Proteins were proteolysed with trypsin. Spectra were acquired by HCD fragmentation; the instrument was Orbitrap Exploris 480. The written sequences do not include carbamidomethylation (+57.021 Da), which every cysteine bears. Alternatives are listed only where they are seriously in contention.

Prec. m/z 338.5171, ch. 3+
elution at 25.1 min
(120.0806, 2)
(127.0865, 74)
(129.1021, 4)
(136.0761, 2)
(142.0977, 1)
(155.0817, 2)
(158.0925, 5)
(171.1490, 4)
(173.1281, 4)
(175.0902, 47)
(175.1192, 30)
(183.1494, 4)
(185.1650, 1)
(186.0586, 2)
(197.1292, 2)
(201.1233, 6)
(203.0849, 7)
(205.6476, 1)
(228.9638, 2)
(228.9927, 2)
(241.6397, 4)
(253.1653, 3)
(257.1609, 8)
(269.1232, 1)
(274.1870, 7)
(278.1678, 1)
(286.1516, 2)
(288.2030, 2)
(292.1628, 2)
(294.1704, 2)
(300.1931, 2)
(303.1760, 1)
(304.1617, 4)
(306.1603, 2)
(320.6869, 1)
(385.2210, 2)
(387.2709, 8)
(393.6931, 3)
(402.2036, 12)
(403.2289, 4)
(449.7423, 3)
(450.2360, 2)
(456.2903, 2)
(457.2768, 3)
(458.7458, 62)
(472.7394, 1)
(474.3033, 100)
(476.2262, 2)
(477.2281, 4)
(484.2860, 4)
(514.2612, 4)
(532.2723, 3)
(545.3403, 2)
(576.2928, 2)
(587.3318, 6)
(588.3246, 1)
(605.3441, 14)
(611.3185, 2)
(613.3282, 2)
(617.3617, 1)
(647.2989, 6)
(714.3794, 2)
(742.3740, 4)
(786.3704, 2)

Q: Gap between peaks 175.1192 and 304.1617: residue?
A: The peaks are 129.0425 apart, matching glutamate (E) with residue mass 129.0426.

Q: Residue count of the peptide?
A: A total of 8 residues.

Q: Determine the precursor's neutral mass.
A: Taking the proton mass 1.00728 off the m/z and then multiplying by 3 gives 1012.529 Da.

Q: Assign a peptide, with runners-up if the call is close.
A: PIRDEVER 0.99

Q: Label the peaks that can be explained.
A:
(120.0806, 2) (unassigned)
(127.0865, 74) (unassigned)
(129.1021, 4) (unassigned)
(136.0761, 2) (unassigned)
(142.0977, 1) (unassigned)
(155.0817, 2) (unassigned)
(158.0925, 5) (y1-17)
(171.1490, 4) (unassigned)
(173.1281, 4) (unassigned)
(175.0902, 47) (unassigned)
(175.1192, 30) (y1)
(183.1494, 4) (a2)
(185.1650, 1) (unassigned)
(186.0586, 2) (unassigned)
(197.1292, 2) (unassigned)
(201.1233, 6) (unassigned)
(203.0849, 7) (unassigned)
(205.6476, 1) (unassigned)
(228.9638, 2) (unassigned)
(228.9927, 2) (unassigned)
(241.6397, 4) (b4^2+)
(253.1653, 3) (unassigned)
(257.1609, 8) (unassigned)
(269.1232, 1) (unassigned)
(274.1870, 7) (unassigned)
(278.1678, 1) (unassigned)
(286.1516, 2) (y2-18)
(288.2030, 2) (unassigned)
(292.1628, 2) (unassigned)
(294.1704, 2) (unassigned)
(300.1931, 2) (unassigned)
(303.1760, 1) (unassigned)
(304.1617, 4) (y2)
(306.1603, 2) (b5^2+)
(320.6869, 1) (unassigned)
(385.2210, 2) (y3-18)
(387.2709, 8) (unassigned)
(393.6931, 3) (y6-17^2+)
(402.2036, 12) (y6^2+)
(403.2289, 4) (y3)
(449.7423, 3) (y7-18^2+)
(450.2360, 2) (y7-17^2+)
(456.2903, 2) (unassigned)
(457.2768, 3) (unassigned)
(458.7458, 62) (y7^2+)
(472.7394, 1) (unassigned)
(474.3033, 100) (unassigned)
(476.2262, 2) (unassigned)
(477.2281, 4) (unassigned)
(484.2860, 4) (unassigned)
(514.2612, 4) (y4-18)
(532.2723, 3) (y4)
(545.3403, 2) (unassigned)
(576.2928, 2) (unassigned)
(587.3318, 6) (unassigned)
(588.3246, 1) (unassigned)
(605.3441, 14) (unassigned)
(611.3185, 2) (b5)
(613.3282, 2) (unassigned)
(617.3617, 1) (unassigned)
(647.2989, 6) (y5)
(714.3794, 2) (unassigned)
(742.3740, 4) (unassigned)
(786.3704, 2) (y6-17)

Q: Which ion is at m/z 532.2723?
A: m/z 532.2723 represents y4, namely the last 4 residues (EVER), charge 1+.